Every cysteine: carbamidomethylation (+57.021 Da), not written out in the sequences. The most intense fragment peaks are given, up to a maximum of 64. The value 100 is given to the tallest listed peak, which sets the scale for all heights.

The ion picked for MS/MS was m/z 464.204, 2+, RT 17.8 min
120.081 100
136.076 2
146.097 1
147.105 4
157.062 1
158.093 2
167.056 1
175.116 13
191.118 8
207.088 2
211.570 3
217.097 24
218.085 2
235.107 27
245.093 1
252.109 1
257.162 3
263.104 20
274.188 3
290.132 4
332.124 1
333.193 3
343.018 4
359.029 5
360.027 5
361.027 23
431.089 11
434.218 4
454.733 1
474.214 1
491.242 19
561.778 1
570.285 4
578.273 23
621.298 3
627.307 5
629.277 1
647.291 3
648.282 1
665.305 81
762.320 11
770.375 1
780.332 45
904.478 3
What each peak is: 274.19 = y2 +VR, 434.22 = y3 +C, 491.24 = y4 +G, 578.27 = y5 +S, 665.31 = y6 +S, 780.33 = y7 +D, 263.10 = b2 +FD, 158.09 = y1-NH3, 257.16 = y2-NH3, 474.21 = y4-NH3, 647.29 = y6-H2O, 648.28 = y6-NH3, 762.32 = y7-H2O, 245.09 = b2-H2O, 332.12 = b3-H2O, 235.11 = a2, 120.08 = immonium F
Call: FDSSGCVR (prob. 99%)
Mods: only the fixed ones; Formula: C37H58N12O14S; Monoisotopic mass: 926.3916 Da; Matched intensity: 72%; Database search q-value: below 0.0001; Taxon: Brucella abortus

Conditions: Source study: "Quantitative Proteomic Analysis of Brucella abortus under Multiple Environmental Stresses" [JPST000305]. Species of origin: Brucella abortus. Recorded for this sample: strain: 104-M; material: cells. The proteins were cleaved with trypsin. The data come from Q Exactive.